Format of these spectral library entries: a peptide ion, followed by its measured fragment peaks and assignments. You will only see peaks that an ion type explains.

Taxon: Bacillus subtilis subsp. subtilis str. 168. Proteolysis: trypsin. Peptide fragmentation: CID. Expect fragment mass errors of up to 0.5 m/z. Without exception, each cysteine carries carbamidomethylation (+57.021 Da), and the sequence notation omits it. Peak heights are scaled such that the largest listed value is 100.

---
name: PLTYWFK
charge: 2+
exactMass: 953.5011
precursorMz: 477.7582
m_z: [468.82, 744.49, 857.51, 183.12, 211.09, 312.30, 808.63, 745.51, 790.52]
intensity: [100.0, 47.2, 11.0, 8.9, 6.8, 2.6, 2.2, 1.9, 1.6]
ann: ["p-H2O++", "y5+", "y6+", "a2+", "b2+", "b3+", "b6+", "y5+ isotope", "b6-H2O+"]
Estimated probability: 98%

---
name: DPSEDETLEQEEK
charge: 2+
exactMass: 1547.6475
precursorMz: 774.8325
m_z: [1120.50, 662.38, 876.51, 765.84, 533.33, 673.30, 1016.51, 887.43, 1005.58, 717.56, 1249.71, 544.23, 1336.73, 516.26, 429.22, 1144.55, 411.16, 869.48, 708.45, 405.15, 387.23, 1121.60, 644.35]
intensity: [100.0, 59.4, 57.5, 53.0, 41.0, 35.0, 29.6, 29.0, 28.4, 24.8, 24.7, 21.1, 19.2, 18.3, 15.2, 15.2, 15.1, 15.0, 13.2, 12.8, 11.7, 10.5, 10.2]
ann: ["y9+", "y5+", "y7+", "p-H2O++", "y4+", "b6+", "b9+", "b8+", "y8+", "y12++", "y10+", "b5+", "y11+", "a5+ or y4-NH3+", "b4+", "b10+", "b4-H2O+", "b8-H2O+", "y12-H2O++", "y3+", "y3-H2O+", "y9+ isotope", "y5-H2O+"]
Estimated probability: 99%